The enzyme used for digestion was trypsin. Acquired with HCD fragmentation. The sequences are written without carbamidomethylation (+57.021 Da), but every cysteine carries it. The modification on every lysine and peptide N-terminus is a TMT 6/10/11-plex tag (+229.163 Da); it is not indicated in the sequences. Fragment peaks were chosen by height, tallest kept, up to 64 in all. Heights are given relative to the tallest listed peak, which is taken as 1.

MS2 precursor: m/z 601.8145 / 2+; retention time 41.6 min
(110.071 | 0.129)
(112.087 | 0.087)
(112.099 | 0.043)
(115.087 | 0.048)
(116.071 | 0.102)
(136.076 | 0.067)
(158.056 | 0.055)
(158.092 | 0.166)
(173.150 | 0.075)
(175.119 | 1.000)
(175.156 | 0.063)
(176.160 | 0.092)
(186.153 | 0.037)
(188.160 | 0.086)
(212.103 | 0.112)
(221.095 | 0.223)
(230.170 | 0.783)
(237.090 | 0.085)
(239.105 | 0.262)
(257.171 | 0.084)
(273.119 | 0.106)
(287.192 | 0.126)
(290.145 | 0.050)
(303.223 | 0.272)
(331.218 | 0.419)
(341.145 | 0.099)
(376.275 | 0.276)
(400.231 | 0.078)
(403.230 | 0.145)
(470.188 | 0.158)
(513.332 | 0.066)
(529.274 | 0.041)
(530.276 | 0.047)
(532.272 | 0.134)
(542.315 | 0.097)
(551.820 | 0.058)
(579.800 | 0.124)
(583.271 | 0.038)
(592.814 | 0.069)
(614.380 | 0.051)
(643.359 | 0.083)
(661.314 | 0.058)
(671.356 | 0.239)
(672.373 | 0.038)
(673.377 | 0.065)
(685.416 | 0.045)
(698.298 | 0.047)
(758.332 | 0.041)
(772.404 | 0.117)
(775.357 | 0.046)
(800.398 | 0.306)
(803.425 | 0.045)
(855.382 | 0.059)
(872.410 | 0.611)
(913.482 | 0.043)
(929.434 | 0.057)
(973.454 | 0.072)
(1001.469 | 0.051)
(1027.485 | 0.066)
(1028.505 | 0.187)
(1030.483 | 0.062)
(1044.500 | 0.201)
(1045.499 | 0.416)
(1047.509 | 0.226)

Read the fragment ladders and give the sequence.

With m/z 601.8145 and charge 2+, the precursor has a neutral mass of 1201.614 Da.

y series, C-terminal residue first, counted from water plus a proton (19.018):
y1 175.119: +156.101 = R
y2 290.145: +115.026 = D
y3 403.230: +113.085 = L/I
y4 532.272: +129.042 = E
y5 661.314: +129.042 = E
y6 775.357: +114.043 = N
y7 872.410: +97.053 = P
Taking the last y ion from MH+ leaves 330.21 = T with the terminal +229.16

Reading the b ions from the N-terminus, with a proton (1.007) as the start:
b1 331.218: +330.211 = T with the terminal +229.16
b3 542.315: +211.097 = a gap that may be N + P (this step gives no order)
b4 671.356: +129.041 = E
b5 800.398: +129.042 = E
b6 913.482: +113.084 = L/I
b7 1028.505: +115.023 = D
MH+ minus water minus the last b ion: 156.11 = R

The peptide that matches is TPNEEIDR, with a calculated mass of 1201.614 Da. The steps do not tell L from I, so the letters chosen there are not shown by the ladders.

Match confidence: 99%
Peak annotations:
- immonium R-NH3, 112.087
- y1-NH3, 158.092
- y1, 175.119
- PN internal, 212.103
- cleaved tag, 230.170
- y2-NH3, 273.119
- y2, 290.145
- a1, 303.223
- b1, 331.218
- PNE internal, 341.145
- y3, 403.230
- PNEE internal, 470.188
- y4, 532.272
- b3, 542.315
- PNEEI internal, 583.271
- precursor-H2O 2+, 592.814
- a4, 643.359
- y5, 661.314
- b4, 671.356
- PNEEID internal, 698.298
- y6-NH3, 758.332
- a5, 772.404
- y6, 775.357
- b5, 800.398
- y7-NH3, 855.382
- y7, 872.410
- b6, 913.482
- b7, 1028.505